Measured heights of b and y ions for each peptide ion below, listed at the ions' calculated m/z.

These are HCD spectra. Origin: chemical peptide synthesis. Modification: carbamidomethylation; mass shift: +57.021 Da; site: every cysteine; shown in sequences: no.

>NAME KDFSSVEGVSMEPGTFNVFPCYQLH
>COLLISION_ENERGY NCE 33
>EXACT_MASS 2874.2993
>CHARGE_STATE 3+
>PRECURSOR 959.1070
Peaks
156.0768 : 539 y1 | 244.1292 : 100 b2 | 269.1608 : 210 y2 | 391.1976 : 80 b3 | 397.2194 : 90 y3 | 409.1867 : 250 y6 2+ | 478.2296 : 50 b4 | 482.7209 : 50 y7 2+
518.7509 : 40 b10 2+ | 560.2827 : 180 y4 | 565.2617 : 70 b5 | 664.3301 : 160 b6 | 720.3134 : 150 y5 | 776.3534 : 40 b15 2+ | 790.3718 : 80 y13 2+ | 793.3727 : 150 b7
817.3661 : 999 y6 | 849.8876 : 20 b16 2+ | 850.3941 : 120 b8 | 949.4625 : 260 b9 | 956.4433 : 20 b18 2+ | 964.4346 : 460 y7 | 1036.4945 : 90 b10 | 1063.5029 : 90 y8
1167.5350 : 70 b11 | 1177.5459 : 80 y9 | 1296.5776 : 180 b12 | 1324.6143 : 20 y10
END

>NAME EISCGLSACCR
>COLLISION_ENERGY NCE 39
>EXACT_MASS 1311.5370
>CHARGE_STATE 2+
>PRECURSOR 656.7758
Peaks
175.1190 : 270 y1 | 243.1339 : 120 b2 | 335.1496 : 150 y2 | 495.1802 : 210 y3 | 566.2173 : 320 y4 | 653.2494 : 999 y5 | 766.3334 : 230 y6 | 823.3549 : 839 y7
983.3856 : 240 y8 | 1070.4176 : 529 y9
END

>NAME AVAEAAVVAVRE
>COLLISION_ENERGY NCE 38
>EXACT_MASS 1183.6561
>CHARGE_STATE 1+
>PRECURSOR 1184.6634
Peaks
171.1128 : 350 b2 | 242.1499 : 410 b3 | 304.1616 : 100 y2 | 371.1925 : 370 b4 | 403.2299 : 80 y3 | 442.2296 : 679 b5 | 474.2671 : 140 y4 | 513.2667 : 999 b6
573.3355 : 90 y5 | 612.3351 : 490 b7 | 672.4039 : 40 y6 | 711.4036 : 100 b8 | 743.4410 : 60 y7 | 782.4407 : 50 b9 | 814.4781 : 280 y8 | 1037.6102 : 100 b11
END

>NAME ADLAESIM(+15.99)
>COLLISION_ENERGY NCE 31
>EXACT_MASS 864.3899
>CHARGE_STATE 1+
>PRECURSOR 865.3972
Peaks
166.0532 : 999 y1 | 279.1373 : 450 y2 | 300.1554 : 569 b3 | 366.1693 : 300 y3 | 371.1925 : 290 b4 | 495.2119 : 130 y4 | 500.2351 : 160 b5 | 566.2490 : 60 y5
587.2672 : 120 b6
END

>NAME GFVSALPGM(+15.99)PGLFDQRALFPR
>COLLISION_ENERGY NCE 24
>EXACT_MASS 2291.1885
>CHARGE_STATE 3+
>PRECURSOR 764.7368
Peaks
205.0972 : 60 b2 | 304.1656 : 50 b3 | 391.1976 : 20 b4 | 462.2347 : 60 b5 | 575.3188 : 100 b6 | 708.8909 : 50 y12 2+ | 810.9194 : 30 y14 2+ | 859.4458 : 999 y15 2+
887.5210 : 20 y7 | 915.9878 : 190 y16 2+ | 951.5063 : 90 y17 2+ | 995.0224 : 190 y18 2+ | 1044.5566 : 20 y19 2+
END

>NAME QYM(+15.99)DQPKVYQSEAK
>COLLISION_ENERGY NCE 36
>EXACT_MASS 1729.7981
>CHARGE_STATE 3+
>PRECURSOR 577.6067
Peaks
147.1128 : 519 y1 | 218.1499 : 909 y2 | 292.1292 : 260 b2 | 347.1925 : 90 y3 | 363.1768 : 20 y6 2+ | 434.2245 : 509 y4 | 476.7585 : 110 y8 2+ | 525.2849 : 549 y9 2+
554.1915 : 120 b4 | 562.2831 : 340 y5 | 589.3142 : 20 y10 2+ | 646.8277 : 140 y11 2+ | 720.3454 : 210 y12 2+ | 725.3464 : 999 y6 | 792.8536 : 20 b13 2+ | 801.8771 : 60 y13 2+
824.4149 : 779 y7 | 952.5098 : 190 y8 | 1049.5626 : 410 y9
END

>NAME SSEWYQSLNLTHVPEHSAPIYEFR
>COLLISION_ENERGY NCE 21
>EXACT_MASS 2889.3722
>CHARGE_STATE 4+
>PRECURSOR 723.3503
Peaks
175.0713 : 143 b2 | 304.1139 : 143 b3 | 490.1932 : 143 b4 | 704.0287 : 143 y18 3+ | 722.8646 : 999 y12 2+ | 746.7149 : 428 y19 3+ | 801.0693 : 856 y20 3+ | 824.4301 : 71 y6
863.0958 : 642 y21 3+ | 906.1100 : 214 y22 3+
END

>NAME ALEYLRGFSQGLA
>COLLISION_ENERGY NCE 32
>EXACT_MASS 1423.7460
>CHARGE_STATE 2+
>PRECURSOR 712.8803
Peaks
185.1284 : 420 b2 | 203.1390 : 170 y2 | 260.1605 : 50 y3 | 314.1711 : 190 b3 | 477.2344 : 60 b4 | 611.8144 : 140 b11 2+ | 746.4196 : 180 b6 | 803.4410 : 70 b7
835.4421 : 140 y8 | 948.5261 : 140 y9 | 950.5094 : 230 b8 | 1037.5415 : 190 b9 | 1111.5895 : 250 y10 | 1165.6000 : 190 b10 | 1222.6215 : 999 b11 | 1240.6321 : 190 y11
END

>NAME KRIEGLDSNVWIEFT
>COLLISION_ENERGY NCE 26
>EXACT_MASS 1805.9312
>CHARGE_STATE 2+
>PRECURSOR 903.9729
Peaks
120.0655 : 50 y1 | 267.1339 : 250 y2 | 285.2033 : 20 b2 | 396.1765 : 100 y3 | 398.2874 : 10 b3 | 507.2724 : 30 b9 2+ | 509.2606 : 60 y4 | 527.3300 : 50 b4
556.8066 : 190 b10 2+ | 649.8462 : 509 b11 2+ | 695.3399 : 90 y5 | 697.4355 : 40 b6 | 706.3882 : 629 b12 2+ | 770.9095 : 999 b13 2+ | 812.4625 : 140 b7 | 844.4437 : 519 b14 2+
899.4945 : 10 b8 | 1013.5374 : 50 b9 | 1112.6058 : 250 b10 | 1298.6852 : 100 b11 | 1411.7692 : 30 b12
END

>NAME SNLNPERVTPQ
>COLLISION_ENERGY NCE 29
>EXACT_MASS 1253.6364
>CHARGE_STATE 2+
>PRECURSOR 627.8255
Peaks
147.0764 : 86 y1 | 202.0822 : 534 b2 | 244.1292 : 999 y2 | 315.1663 : 190 b3 | 345.1768 : 86 y3 | 413.7245 : 86 y7 2+ | 429.2092 : 86 b4 | 527.2880 : 34 y9 2+
811.4057 : 34 b7 | 826.4418 : 844 y7 | 910.4741 : 69 b8 | 940.4847 : 276 y8 | 1011.5218 : 500 b9 | 1053.5687 : 86 y9
END

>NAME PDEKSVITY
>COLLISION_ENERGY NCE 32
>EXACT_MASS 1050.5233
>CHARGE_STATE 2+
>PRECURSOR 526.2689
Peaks
182.0812 : 839 y1 | 213.0870 : 220 b2 | 283.1288 : 999 y2 | 328.6661 : 30 b6 2+ | 342.1296 : 260 b3 | 385.2082 : 30 b7 2+ | 396.2129 : 20 y3 | 435.7320 : 80 b8 2+
470.2245 : 270 b4 | 557.2566 : 160 b5 | 656.3250 : 310 b6 | 710.4083 : 30 y6 | 769.4091 : 340 b7 | 839.4509 : 30 y7 | 870.4567 : 90 b8 | 954.4778 : 80 y8
END